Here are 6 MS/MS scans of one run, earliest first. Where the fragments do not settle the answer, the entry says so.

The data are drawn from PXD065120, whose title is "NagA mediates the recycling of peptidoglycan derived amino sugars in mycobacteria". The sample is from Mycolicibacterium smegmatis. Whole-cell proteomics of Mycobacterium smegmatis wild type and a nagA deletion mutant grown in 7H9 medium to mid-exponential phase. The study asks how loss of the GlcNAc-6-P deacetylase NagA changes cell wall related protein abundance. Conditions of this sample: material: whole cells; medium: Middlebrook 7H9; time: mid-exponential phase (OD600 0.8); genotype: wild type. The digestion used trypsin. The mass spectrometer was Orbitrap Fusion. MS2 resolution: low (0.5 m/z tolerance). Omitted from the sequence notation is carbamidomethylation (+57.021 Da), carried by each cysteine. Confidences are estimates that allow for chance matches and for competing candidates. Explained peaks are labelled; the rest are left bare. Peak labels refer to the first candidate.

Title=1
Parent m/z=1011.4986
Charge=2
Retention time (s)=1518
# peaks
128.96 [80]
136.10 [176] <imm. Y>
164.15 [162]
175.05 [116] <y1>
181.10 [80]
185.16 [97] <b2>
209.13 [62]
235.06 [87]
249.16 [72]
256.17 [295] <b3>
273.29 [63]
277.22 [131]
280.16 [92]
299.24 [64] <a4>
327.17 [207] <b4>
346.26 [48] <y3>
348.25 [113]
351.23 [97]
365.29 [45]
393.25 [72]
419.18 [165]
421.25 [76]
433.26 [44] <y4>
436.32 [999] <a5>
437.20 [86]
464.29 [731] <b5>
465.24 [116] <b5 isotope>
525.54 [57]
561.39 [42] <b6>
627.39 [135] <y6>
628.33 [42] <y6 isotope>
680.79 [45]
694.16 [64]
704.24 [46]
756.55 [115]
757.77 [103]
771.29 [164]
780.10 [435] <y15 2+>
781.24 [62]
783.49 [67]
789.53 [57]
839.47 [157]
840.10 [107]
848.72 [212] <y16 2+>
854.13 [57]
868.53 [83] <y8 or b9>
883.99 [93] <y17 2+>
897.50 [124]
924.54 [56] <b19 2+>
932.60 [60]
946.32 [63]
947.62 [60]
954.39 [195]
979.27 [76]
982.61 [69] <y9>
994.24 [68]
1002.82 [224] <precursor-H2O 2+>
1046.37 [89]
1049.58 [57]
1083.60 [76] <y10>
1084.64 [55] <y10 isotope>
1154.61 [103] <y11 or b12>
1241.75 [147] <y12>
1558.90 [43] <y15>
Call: ALAAHPGYSATNLQGHSGNR
Estimated confidence: confident, 99%
Alternative assignments: nothing close
Modified residues: none; Intensity explained: 58%; Cleavages seen: 12 of 19; Source protein: Retinol dehydrogenase 13 (MSMEG_5430, A0R3D1)

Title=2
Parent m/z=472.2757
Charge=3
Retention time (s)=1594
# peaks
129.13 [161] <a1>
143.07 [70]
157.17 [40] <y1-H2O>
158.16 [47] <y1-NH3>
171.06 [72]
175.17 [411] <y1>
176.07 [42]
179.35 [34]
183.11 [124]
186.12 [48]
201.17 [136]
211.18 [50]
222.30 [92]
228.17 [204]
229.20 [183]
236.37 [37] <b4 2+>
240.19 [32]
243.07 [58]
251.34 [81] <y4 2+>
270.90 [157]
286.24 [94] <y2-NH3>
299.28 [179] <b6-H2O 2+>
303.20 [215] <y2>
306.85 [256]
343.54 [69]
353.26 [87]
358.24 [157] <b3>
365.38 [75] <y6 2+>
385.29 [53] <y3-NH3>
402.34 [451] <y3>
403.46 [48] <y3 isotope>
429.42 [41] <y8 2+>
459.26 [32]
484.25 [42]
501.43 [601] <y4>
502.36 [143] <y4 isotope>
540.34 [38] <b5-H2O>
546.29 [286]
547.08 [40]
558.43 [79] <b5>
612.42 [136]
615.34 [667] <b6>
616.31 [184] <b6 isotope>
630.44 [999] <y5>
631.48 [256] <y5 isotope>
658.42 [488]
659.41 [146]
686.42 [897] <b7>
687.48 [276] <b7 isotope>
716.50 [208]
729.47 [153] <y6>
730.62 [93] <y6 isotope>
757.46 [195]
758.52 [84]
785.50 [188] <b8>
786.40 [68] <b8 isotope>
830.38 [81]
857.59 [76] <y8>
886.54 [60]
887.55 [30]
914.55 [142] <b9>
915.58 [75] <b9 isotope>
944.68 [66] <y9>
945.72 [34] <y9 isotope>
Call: RNSLSGAVEVVKR
Estimated confidence: confident, 99%
Alternative assignments: nothing close
Modified residues: none; Intensity explained: 67%; Cleavages seen: 10 of 12; Source protein: 2,3,4,5-tetrahydropyridine-2,6-dicarboxylate N-succinyltransferase (dapD, A0R2G5)

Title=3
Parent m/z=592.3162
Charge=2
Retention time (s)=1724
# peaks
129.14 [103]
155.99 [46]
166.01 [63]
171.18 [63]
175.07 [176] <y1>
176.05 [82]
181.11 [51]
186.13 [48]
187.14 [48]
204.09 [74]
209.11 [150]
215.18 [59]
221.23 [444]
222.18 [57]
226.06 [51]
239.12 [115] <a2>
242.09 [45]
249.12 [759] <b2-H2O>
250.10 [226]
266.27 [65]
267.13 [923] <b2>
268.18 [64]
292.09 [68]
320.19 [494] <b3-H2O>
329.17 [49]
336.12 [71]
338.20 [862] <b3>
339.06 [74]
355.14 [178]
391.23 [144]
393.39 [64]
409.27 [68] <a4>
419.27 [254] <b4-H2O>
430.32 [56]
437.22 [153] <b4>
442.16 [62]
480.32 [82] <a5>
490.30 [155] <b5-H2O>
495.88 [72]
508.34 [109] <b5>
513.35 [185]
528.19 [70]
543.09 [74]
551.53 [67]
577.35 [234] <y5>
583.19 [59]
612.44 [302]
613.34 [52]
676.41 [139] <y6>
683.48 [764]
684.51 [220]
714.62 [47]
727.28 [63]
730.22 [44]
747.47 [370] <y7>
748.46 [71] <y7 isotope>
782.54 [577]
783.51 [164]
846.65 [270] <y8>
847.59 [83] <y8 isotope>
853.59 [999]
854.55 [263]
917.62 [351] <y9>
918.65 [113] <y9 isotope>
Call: EHAVAVALAM[Oxidation]R
Estimated confidence: confident, 99%
Alternative assignments: nothing close
Modified residues: oxidation on M10; Intensity explained: 47%; Cleavages seen: 6 of 10; Source protein: Adenylosuccinate lyase (purB, A0R4I6)

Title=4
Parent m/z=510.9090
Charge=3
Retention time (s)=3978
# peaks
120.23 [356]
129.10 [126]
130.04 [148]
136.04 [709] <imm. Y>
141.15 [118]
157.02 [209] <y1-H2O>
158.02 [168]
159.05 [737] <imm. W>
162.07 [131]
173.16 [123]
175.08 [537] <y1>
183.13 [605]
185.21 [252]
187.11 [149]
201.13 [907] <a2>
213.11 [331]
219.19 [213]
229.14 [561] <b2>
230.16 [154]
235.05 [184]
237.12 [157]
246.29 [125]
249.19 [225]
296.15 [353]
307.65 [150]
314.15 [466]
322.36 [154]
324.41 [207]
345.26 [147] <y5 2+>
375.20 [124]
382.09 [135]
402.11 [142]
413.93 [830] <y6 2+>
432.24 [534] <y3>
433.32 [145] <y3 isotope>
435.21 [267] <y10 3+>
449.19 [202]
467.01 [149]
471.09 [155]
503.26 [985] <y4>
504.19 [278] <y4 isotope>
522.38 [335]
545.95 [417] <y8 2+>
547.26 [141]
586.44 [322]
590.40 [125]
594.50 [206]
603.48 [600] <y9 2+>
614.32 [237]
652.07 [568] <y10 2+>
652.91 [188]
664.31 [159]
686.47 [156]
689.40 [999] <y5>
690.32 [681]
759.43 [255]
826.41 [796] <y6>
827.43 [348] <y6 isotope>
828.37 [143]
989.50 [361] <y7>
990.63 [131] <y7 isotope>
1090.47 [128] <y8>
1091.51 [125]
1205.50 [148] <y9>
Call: LDPDTYHWAAWR
Estimated confidence: confident, 99%
Alternative assignments: nothing close
Modified residues: none; Intensity explained: 56%; Cleavages seen: 9 of 11; Source protein: AMP-dependent synthetase and ligase (MSMEI_5255, I7FS83)

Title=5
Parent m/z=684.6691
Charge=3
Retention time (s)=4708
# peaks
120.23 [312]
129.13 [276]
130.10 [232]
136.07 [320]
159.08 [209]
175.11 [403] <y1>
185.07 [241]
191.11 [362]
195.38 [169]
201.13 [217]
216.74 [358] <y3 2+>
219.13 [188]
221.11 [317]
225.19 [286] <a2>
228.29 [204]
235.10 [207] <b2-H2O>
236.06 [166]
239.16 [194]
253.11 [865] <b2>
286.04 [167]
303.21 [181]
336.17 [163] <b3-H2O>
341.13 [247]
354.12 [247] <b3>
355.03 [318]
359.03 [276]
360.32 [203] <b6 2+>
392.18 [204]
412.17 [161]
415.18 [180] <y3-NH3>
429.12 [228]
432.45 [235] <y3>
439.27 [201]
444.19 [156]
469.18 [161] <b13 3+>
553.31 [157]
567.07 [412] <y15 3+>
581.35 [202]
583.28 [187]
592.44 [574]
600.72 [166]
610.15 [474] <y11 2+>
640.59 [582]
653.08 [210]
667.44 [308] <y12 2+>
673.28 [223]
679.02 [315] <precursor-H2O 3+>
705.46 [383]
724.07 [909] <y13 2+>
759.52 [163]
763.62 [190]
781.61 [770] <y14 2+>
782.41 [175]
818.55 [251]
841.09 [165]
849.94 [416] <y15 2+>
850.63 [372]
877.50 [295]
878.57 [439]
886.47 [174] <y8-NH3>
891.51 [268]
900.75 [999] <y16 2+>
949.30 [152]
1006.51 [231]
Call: DHTHDLDAMLAAITDRTR
Estimated confidence: fairly confident, 90%
Alternative assignments: nothing close
Modified residues: none; Intensity explained: 43%; Cleavages seen: 9 of 17; Source protein: Aromatic amino acid aminotransferase (pat, A0R5X8)

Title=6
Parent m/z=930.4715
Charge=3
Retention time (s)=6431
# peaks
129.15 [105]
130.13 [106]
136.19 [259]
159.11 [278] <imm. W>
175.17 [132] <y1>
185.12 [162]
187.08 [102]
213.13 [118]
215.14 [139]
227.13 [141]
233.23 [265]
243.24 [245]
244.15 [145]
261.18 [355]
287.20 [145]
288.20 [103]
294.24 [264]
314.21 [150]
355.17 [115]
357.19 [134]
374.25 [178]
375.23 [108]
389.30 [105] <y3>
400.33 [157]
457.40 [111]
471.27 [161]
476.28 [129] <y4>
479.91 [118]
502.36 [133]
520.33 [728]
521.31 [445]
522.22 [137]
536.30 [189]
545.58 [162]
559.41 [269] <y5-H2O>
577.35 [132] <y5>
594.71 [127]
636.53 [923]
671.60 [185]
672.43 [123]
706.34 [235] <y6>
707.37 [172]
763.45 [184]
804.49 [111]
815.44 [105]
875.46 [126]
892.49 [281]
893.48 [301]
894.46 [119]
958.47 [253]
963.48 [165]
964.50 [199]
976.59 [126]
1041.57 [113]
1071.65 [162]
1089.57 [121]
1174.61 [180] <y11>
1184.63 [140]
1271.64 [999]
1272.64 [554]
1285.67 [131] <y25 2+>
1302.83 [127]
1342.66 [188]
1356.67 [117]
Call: M[Oxidation]AGDGLPGPTDSWVTLAGIARETSTIR picked at isotope +1
Estimated confidence: leaning, 80%
Alternative assignments: anything else (doubtful, 20%)